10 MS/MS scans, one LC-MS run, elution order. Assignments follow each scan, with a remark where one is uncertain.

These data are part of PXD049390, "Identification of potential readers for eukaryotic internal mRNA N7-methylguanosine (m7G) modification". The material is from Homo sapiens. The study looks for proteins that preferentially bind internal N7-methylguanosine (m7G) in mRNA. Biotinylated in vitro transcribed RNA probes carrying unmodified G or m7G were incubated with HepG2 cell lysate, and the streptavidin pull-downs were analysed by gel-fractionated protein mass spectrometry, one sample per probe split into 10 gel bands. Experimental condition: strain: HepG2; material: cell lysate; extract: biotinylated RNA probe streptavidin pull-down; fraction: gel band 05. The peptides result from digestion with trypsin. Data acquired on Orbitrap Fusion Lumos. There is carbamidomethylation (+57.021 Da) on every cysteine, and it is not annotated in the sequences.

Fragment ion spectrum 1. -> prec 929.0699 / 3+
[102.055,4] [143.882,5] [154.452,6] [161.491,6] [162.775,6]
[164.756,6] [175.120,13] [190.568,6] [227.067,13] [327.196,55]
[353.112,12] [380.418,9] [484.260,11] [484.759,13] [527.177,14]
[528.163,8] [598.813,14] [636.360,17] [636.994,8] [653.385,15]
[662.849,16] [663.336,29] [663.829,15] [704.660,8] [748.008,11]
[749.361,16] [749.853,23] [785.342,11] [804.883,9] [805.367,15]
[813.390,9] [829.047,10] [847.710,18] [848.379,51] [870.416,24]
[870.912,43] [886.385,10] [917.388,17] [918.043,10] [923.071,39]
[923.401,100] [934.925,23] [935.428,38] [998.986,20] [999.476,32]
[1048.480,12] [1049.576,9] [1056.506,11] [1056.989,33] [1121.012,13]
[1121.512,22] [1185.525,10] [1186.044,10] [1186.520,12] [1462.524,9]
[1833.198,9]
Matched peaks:
175.12	y1
653.39	y5
327.20	y5^2
484.26	y8^2
598.81	y10^2
663.34	y11^2
749.36	y13^2
813.39	y14^2
870.42	y15^2
934.93	y16^2
998.99	y17^2
1056.51	y18^2
1121.01	y19^2
1185.53	y20^2
636.36	y5-NH3
804.88	y14-NH3^2
227.07	b2-H2O
527.18	b5-H2O
528.16	b5-NH3
102.06	a1
923.07	p-H2O^3
923.40	p-NH3^3
484.76	y8^2 isotope
870.91	y15^2 isotope
935.43	y16^2 isotope
1121.51	y19^2 isotope
Proposed sequence: EDGNEEDKENQGDETQGQQ[+0.9840]PPQRR (70%); alternatively EDGNEEDKENQGDETQGQ[+0.9840]QPPQRR (20%)
The doubt is over which residue is modified.

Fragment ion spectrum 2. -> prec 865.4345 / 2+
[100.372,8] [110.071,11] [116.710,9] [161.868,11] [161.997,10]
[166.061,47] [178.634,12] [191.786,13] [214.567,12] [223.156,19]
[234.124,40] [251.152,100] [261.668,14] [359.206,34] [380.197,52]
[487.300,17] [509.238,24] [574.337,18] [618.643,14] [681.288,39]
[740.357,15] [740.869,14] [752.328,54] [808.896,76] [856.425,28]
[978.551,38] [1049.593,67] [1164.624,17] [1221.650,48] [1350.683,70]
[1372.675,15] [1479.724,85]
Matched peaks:
359.21	y3
487.30	y4
574.34	y5
978.55	y9
1049.59	y10
1164.62	y11
1221.65	y12
1350.68	y13
1479.72	y14
740.36	y14^2
808.90	y15^2
251.15	b2
380.20	b3
509.24	b4
681.29	b6
752.33	b7
223.16	a2
856.43	p-H2O^2
110.07	imm. H
Proposed sequence: IHQ[+0.9840]EGDALPGHSKPSR (98%)
Monoisotopic mass: 1728.8543 Da | Share of listed intensity explained: 79% | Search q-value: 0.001

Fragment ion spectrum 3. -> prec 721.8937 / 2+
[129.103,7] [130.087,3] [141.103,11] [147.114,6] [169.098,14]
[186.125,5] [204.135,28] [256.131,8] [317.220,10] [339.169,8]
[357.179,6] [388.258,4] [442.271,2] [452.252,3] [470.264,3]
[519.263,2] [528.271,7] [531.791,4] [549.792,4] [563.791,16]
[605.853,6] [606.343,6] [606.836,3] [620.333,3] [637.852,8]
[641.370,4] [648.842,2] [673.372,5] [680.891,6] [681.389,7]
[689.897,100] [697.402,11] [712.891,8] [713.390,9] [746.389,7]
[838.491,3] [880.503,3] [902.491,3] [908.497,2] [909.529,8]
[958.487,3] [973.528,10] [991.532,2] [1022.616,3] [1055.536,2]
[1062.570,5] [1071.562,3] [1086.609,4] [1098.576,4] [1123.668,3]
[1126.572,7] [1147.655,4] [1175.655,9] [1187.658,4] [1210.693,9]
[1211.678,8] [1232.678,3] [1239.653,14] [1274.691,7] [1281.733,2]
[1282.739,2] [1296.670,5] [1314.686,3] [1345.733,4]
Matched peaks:
147.11	y1
204.14	y2
317.22	y3
388.26	y4
746.39	y7
902.49	y8
973.53	y9
1086.61	y10
1187.66	y11
1274.69	y12
637.85	y12^2
1345.73	y13
673.37	y13^2
169.10	b2
256.13	b3
357.18	b4
470.26	b5
697.40	b7
908.50	b9
1055.54	b10
528.27	b10^2
1126.57	b11
563.79	b11^2
1239.65	b12
620.33	b12^2
1296.67	b13
648.84	b13^2
129.10	y1-H2O
130.09	y1-NH3
186.13	y2-H2O
838.49	y8-CH4SO
909.53	y9-CH4SO
1022.62	y10-CH4SO
1123.67	y11-CH4SO
1210.69	y12-CH4SO
605.85	y12-CH4SO^2
1281.73	y13-CH4SO
641.37	y13-CH4SO^2
339.17	b4-H2O
452.25	b5-H2O
991.53	b10-CH4SO
519.26	b10-H2O^2
1062.57	b11-CH4SO
1175.66	b12-CH4SO
1232.68	b13-CH4SO
141.10	a2
442.27	a5
880.50	a9
1098.58	a11
689.90	p-CH4SO^2
712.89	p-H2O^2
713.39	p-NH3^2
1282.74	y13-CH4SO isotope
Proposed sequence: PASTIARPNM[+15.9949]ALGK (99%)
Monoisotopic mass: 1441.7711 Da | Share of listed intensity explained: 90% | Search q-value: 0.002

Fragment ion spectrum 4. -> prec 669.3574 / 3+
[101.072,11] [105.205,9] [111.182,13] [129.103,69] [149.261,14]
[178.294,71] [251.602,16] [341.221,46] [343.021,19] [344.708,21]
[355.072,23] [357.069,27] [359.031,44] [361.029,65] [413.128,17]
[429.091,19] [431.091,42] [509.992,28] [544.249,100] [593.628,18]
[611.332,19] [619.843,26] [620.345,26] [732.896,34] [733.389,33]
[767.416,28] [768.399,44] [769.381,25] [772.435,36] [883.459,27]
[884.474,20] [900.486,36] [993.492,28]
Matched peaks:
341.22	y3
772.44	y7
900.49	y8
620.35	y11^2
732.90	y14^2
767.42	b8
993.49	b10
769.38	b15^2
129.10	y1-H2O
883.46	y8-NH3
611.33	y11-H2O^2
101.07	imm. Q
Proposed sequence: LKGQDPGAPQ[+0.9840]LQSESKPPK (50%); alternatively LKGQ[+0.9840]DPGAPQLQSESKPPK (15%); alternatively anything else (35%)
The doubt is over which residue is modified.

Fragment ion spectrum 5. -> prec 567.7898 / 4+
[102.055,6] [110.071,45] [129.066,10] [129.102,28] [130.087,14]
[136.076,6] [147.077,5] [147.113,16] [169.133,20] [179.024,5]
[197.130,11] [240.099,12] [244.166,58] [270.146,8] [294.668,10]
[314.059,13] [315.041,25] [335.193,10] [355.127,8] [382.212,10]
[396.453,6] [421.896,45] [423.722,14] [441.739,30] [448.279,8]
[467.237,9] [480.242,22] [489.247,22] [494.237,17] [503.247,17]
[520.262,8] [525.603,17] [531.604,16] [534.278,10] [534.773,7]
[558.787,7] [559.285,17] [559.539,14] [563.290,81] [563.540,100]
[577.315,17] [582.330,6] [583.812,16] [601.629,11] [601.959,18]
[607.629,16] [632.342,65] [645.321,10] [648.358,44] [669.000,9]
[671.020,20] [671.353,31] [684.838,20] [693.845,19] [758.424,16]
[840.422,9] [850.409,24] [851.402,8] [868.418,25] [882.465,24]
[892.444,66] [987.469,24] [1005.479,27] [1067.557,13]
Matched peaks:
147.11	y1
335.19	y3
448.28	y4
577.32	y5
648.36	y6
882.47	y8
441.74	y8^2
1067.56	y10
534.28	y10^2
583.81	y11^2
632.34	y12^2
421.90	y12^3
671.02	y18^3
868.42	b7
1005.48	b8
503.25	b8^2
693.85	b12^2
607.63	b16^3
645.32	b17^3
129.10	y1-H2O
130.09	y1-NH3
240.10	b2-H2O
355.13	b3-H2O
850.41	b7-H2O
851.40	b7-NH3
987.47	b8-H2O
494.24	b8-H2O^2
684.84	b12-H2O^2
102.06	a1
840.42	a7
563.29	p-H2O^4
563.54	p-NH3^4
169.13	internal PV-CO
197.13	internal PV
382.21	internal PVAN
110.07	imm. H
671.35	y18^3 isotope
Proposed sequence: EQDQ[+0.9840]RPLHPVANPHAEISTK (95%)
Monoisotopic mass: 2267.1295 Da | Share of listed intensity explained: 68%

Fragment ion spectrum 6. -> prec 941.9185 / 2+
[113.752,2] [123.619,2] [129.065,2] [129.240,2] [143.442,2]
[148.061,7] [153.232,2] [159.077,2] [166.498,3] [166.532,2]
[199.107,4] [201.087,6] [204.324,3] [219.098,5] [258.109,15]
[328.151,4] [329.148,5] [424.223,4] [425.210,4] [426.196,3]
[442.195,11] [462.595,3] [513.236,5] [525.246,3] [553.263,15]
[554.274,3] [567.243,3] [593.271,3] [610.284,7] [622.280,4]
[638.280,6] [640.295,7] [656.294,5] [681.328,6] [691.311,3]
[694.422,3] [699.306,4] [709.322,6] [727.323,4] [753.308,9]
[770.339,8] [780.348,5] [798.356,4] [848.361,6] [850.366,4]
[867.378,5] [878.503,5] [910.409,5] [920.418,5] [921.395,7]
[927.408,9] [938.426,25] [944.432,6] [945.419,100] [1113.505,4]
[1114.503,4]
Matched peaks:
148.06	y1
219.10	y2
848.36	y8
945.42	y9
1113.51	y11
129.07	b2
258.11	b3
329.15	b4
426.20	b5
656.29	b7
770.34	b8
867.38	b9
938.43	b10
201.09	y2-H2O
927.41	y9-H2O
638.28	b7-H2O
753.31	b8-NH3
850.37	b9-NH3
920.42	b10-H2O
921.40	b10-NH3
1114.50	b12-H2O
159.08	internal SA
199.11	internal PT
328.15	internal PTE
424.22	internal PPTQ
442.20	internal PTEN
553.26	internal PPTQQ[+0.9840]
610.28	internal PTENPA
640.30	internal PPTQQ[+0.9840]S
Proposed sequence: AGEAPTENPAPPTQQ[+0.9840]SSAE (60%); alternatively AGEAPTENPAPPTQ[+0.9840]QSSAE (35%)
The doubt is over which residue is modified.

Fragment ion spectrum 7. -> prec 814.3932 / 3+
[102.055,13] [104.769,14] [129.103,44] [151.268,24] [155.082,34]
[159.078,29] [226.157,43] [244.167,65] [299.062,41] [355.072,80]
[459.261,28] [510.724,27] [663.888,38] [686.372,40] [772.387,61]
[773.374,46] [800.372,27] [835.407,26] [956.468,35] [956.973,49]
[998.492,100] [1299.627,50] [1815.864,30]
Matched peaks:
244.17	y2
459.26	y4
772.39	y7
998.49	y9
1299.63	y12
956.47	y18^2
159.08	b2
773.37	b7
835.41	b16^2
129.10	y1-H2O
226.16	y2-H2O
155.08	internal GP
102.06	imm. E
956.97	y18^2 isotope
Proposed sequence: TGENKGWSGPKPGFPEPTN[+0.9840]NTPK (85%); alternatively anything else (15%)
Monoisotopic mass: 2440.1659 Da | Share of listed intensity explained: 66% | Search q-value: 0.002

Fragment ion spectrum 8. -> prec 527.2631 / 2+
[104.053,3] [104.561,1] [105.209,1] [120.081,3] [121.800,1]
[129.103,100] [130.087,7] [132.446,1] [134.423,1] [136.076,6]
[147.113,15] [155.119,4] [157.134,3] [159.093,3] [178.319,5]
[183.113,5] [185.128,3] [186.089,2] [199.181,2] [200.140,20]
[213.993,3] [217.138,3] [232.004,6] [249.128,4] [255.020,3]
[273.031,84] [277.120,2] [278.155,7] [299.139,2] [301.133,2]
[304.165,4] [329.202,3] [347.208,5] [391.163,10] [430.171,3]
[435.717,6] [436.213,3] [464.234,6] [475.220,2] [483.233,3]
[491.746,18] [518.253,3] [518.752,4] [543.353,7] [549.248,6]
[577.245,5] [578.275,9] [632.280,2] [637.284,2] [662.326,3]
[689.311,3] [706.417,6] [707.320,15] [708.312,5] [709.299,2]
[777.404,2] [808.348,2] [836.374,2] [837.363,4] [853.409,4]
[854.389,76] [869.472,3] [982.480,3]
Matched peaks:
147.11	y1
278.16	y2
464.23	y3
578.28	y4
707.32	y5
854.39	y6
982.48	y7
491.75	y7^2
200.14	b2
347.21	b3
129.10	y1-H2O
130.09	y1-NH3
837.36	y6-NH3
483.23	y7-NH3^2
183.11	b2-NH3
329.20	b3-H2O
518.75	p-NH3^2
391.16	internal FQ[+0.9840]N
430.17	internal Q[+0.9840]NW
577.25	internal FQ[+0.9840]NW
104.05	imm. M
120.08	imm. F
159.09	imm. W
Proposed sequence: AKFQ[+0.9840]NWMK (95%)
Monoisotopic mass: 1052.5113 Da | Share of listed intensity explained: 61% | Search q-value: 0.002

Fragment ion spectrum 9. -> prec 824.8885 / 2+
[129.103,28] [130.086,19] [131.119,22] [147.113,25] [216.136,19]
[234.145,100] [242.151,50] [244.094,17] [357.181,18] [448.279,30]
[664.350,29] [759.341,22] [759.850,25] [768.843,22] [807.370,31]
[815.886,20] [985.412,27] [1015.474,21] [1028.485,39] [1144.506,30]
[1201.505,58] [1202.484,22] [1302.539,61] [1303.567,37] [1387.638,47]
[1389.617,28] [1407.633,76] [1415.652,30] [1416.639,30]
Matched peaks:
147.11	y1
234.15	y2
448.28	y4
664.35	y6
1028.49	y9
1407.63	y12
242.15	b2
357.18	b3
985.41	b8
1201.51	b10
1302.54	b11
1415.65	b12
129.10	y1-H2O
130.09	y1-NH3
216.14	y2-H2O
1389.62	y12-H2O
759.34	y13-H2O^2
1387.64	a12
815.89	p-H2O^2
244.09	internal QD
Proposed sequence: LQDTYNLDTDTISK plus a sodium ion in place of a proton (+21.982 Da), site not determined (90%)

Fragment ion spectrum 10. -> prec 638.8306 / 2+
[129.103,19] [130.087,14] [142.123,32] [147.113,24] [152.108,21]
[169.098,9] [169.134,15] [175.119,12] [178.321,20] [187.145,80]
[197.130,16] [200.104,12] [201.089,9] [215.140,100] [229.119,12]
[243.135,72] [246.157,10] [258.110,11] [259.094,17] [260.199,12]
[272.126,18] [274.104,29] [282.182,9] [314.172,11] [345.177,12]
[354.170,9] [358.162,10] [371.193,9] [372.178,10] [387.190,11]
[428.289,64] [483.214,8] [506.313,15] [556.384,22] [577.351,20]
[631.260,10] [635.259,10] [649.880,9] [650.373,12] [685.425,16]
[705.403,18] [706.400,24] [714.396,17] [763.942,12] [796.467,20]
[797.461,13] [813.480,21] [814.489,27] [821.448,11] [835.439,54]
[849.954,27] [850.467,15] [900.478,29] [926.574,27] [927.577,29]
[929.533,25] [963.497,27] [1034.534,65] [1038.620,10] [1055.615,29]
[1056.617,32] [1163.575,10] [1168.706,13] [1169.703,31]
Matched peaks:
175.12	y1
246.16	y2
506.31	y4
577.35	y5
706.40	y6
835.44	y7
963.50	y8
1034.53	y9
1163.58	y10
243.14	b2
314.17	b3
215.14	a2
Proposed sequence: LEAQEQ[+0.9840]AFLAR (98%)
Monoisotopic mass: 1275.6459 Da | Share of listed intensity explained: 30% | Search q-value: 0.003